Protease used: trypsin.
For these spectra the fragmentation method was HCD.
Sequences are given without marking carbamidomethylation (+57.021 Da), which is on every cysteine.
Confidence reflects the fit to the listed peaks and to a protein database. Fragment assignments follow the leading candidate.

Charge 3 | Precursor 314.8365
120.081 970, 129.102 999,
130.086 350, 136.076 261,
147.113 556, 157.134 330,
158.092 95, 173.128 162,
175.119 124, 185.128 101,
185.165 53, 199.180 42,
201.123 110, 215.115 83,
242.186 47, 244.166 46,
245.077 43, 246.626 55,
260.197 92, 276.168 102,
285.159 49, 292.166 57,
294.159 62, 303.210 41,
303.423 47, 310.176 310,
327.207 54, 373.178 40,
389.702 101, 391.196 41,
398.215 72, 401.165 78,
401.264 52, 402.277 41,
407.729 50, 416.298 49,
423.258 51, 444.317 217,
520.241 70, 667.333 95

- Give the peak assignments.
  y1 +K (147.113) | y2 +Y (310.176) | y3 +L (423.258) | y5 +DE (667.333) | y6(2+) +K (398.215) | b2 +FK (276.168) | b3 +D (391.196) | b4 +E (520.241) | y1-H2O (129.102) | y1-NH3 (130.086) | y2-H2O (292.166) | y6-NH3(2+) (389.702) | DE internal (245.077) | imm. F (120.081) | imm. Y (136.076)

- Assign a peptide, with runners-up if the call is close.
  FKDELYK
Conf.: very strong, 99%

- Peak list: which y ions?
  y1, y2, y3, y5 and y6.

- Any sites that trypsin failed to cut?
  1, on the C-terminal side of K2.